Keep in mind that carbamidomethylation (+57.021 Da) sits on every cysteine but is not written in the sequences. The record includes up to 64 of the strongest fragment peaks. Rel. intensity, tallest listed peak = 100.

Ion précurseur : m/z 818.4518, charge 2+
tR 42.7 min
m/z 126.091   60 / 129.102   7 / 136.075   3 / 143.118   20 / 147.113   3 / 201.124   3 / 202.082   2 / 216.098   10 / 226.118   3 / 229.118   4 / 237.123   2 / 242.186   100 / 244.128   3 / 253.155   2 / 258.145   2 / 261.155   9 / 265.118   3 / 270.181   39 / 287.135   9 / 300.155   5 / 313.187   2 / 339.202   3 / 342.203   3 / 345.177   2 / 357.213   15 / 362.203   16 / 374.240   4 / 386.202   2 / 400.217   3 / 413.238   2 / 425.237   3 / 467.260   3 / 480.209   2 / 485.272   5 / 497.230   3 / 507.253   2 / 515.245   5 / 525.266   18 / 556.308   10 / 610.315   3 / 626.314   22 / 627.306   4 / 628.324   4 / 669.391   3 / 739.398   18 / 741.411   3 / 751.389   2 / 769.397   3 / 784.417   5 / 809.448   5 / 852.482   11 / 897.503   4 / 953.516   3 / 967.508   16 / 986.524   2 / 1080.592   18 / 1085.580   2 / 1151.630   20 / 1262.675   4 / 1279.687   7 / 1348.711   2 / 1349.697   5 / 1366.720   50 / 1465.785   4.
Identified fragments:
126.091 imm(K(ac)-NH3)
129.102 y1-H2O
136.075 imm(Y)
143.118 a1
147.113 y1
201.124 internal LD-CO
216.098 internal SQ
229.118 internal LD
237.123 internal TY-CO
242.186 a2
244.128 y2-NH3
253.155 b2-NH3
261.155 y2
265.118 internal TY
270.181 b2
287.135 internal SQA
300.155 internal ALD
313.187 internal QAL
339.202 b3-H2O
342.203 internal LDI
345.177 y3-NH3
357.213 b3
362.203 y3
386.202 internal VSQA
400.217 internal SQAL
413.238 internal ALDI
467.260 b4-H2O
480.209 internal TYTN
485.272 b4
507.253 y4-H2O
525.266 y4
556.308 b5
626.314 y5
669.391 b6
739.398 y6
784.417 b7
809.448 parent-H2O++
852.482 y7
897.503 b8
967.508 y8
1080.592 y9
1151.630 y10
1279.687 y11
1348.711 y12-H2O
1349.697 y12-NH3
1366.720 y12
1465.785 y13
Best hit: K[Acetyl]VSQALDILTYTNK
Est. probability: 90%
Lower-ranked matches: none close
Formula: C73H122N18O24; Calculated monoisotopic mass: 1634.8879 Da; Precursor neutral mass: 1634.889 Da; Order not shown by the fragments: none

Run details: Sample details: method: data-dependent acquisition. Proteolytic enzyme: trypsin. Fragmentation by HCD.